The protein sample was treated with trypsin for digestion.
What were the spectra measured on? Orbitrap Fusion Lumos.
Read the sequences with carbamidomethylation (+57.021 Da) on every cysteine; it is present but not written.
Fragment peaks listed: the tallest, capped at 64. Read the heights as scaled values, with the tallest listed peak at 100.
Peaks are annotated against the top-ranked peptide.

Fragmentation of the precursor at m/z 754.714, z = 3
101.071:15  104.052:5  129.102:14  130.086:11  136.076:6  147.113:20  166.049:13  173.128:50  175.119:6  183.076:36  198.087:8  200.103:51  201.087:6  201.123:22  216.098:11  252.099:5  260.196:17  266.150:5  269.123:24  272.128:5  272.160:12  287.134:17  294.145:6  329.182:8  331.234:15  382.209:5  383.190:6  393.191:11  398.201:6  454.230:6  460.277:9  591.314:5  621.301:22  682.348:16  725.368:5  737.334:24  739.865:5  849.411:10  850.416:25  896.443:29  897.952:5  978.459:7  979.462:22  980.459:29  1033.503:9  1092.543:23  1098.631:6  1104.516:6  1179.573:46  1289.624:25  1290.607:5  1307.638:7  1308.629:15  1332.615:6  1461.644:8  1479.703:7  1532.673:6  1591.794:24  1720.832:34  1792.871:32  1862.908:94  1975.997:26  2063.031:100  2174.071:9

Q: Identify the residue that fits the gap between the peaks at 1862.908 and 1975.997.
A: Gap: 113.089 | Match: leucine or isoleucine (L/I) | Residue mass: 113.084

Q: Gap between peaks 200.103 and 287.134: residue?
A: The gap amounts to 87.031; the matching residue is serine (S) at residue mass 87.032.

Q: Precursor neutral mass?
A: 2261.120 Da = 3 × (m/z − 1.00728).

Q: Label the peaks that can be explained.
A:
y1	147.113
y2	260.196
y3	331.234
y4	460.277
y5	591.314
y12^2	682.348
y13^2	739.865
y14	1591.794
y15	1720.832
y16^2	896.443
y17	1862.908
y18	1975.997
y19	2063.031
b2	200.103
b3	287.134
y1-H2O	129.102
y1-NH3	130.086
y20-NH3	2174.071
b2-NH3	183.076
b3-H2O	269.123
b4-H2O	382.209
b4-NH3	383.190
b5-NH3	454.230
int SL-CO	173.128
int QS-H2O	198.087
int AE	201.087
int SL	201.123
int QS	216.098
int SLA	272.160
int QSL	329.182
Imm-Q	101.071
Imm-M	104.052

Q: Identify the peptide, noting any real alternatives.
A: AQSLAAEIDTASRDELMEALK
Estimated probability: 99%

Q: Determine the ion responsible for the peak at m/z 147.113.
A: The m/z 147.113 peak is y1, meaning the last residue (K), charge 1+.

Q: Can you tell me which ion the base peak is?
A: Peak m/z 2063.031 -> y19: the last 19 residues (SLAAEIDTASRDELMEALK), charge 1+.